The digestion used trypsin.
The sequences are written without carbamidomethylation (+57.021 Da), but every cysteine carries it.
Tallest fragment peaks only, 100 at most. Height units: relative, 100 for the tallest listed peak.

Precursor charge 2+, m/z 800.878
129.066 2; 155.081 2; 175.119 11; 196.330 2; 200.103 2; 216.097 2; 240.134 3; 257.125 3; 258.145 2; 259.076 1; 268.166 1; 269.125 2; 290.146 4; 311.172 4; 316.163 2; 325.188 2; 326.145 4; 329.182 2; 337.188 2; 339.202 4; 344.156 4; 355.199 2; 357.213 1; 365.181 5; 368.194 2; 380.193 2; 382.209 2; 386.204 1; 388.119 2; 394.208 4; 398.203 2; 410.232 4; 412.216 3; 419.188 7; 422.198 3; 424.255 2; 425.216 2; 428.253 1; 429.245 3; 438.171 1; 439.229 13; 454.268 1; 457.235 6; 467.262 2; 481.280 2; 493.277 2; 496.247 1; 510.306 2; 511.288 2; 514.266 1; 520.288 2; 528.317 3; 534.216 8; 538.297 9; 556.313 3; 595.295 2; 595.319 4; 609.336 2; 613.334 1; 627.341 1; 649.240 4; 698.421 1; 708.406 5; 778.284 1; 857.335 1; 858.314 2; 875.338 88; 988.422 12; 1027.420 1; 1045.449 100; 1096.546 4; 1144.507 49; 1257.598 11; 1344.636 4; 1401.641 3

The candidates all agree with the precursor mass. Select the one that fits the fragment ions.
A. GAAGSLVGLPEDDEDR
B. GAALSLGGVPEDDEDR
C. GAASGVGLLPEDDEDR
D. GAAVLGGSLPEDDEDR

Choose A, GAAGSLVGLPEDDEDR. The b and y ion matches total 20 for A, 11 for B, 14 for C and 12 for D.

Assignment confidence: 99%
Assignments: 129.066 -> b2; 175.119 -> y1; 200.103 -> b3; 216.097 -> int(AGS); 240.134 -> int(GSL-H2O); 257.125 -> b4; 258.145 -> int(GSL); 268.166 -> int(GLP); 290.146 -> y2; 316.163 -> a5; 326.145 -> b5-H2O; 329.182 -> int(AGSL); 344.156 -> b5; 357.213 -> int(GSLV); 419.188 -> y3; 429.245 -> a6; 439.229 -> b6-H2O; 457.235 -> b6; 528.317 -> a7; 534.216 -> y4; 538.297 -> b7-H2O; 556.313 -> b7; 595.319 -> b8-H2O; 613.334 -> b8; 649.240 -> y5; 708.406 -> b9-H2O; 778.284 -> y6; 857.335 -> y7-H2O; 858.314 -> y7-NH3; 875.338 -> y7; 988.422 -> y8; 1027.420 -> y9-H2O; 1045.449 -> y9; 1144.507 -> y10; 1257.598 -> y11; 1344.636 -> y12; 1401.641 -> y13